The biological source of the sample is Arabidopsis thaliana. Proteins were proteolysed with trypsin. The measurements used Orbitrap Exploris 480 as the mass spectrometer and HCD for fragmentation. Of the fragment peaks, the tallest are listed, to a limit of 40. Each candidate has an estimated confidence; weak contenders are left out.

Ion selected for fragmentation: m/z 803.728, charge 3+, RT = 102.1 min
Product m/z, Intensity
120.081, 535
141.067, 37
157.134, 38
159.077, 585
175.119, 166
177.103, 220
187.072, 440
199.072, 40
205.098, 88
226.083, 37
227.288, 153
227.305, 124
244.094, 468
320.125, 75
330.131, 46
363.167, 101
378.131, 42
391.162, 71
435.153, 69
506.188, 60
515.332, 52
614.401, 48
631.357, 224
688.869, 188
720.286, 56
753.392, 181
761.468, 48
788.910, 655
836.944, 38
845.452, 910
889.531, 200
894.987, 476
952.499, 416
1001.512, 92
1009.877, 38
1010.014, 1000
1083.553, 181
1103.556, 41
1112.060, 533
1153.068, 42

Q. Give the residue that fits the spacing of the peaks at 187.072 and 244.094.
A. A difference of 57.022 is observed; it matches glycine (G), residue mass 57.021.

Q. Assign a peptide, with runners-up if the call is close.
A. DAGFDDVIAEDRTDQFVQVLR
Confidence: very strong
Alternative assignments: none

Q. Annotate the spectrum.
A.
y17++	1010.014
y14++	845.452
y13++	788.910
a2	159.077
imm F	120.081
y19++	1112.060
y15++	894.987
b3	244.094
b2	187.072
y16++	952.499
y10++	631.357
internal-GF-CO	177.103
y7	889.531
y11++	688.869
y18++	1083.553
y12++	753.392
y1	175.119
a4	363.167
internal-GF	205.098
internal-GFD	320.125
b4	391.162
internal-GFDD	435.153
b5	506.188
b7	720.286
y4	515.332
y5	614.401
y6	761.468
internal-DDV	330.131
internal-FDD	378.131
y19-NH3++	1103.556
y14-NH3++	836.944
b3-H2O	226.083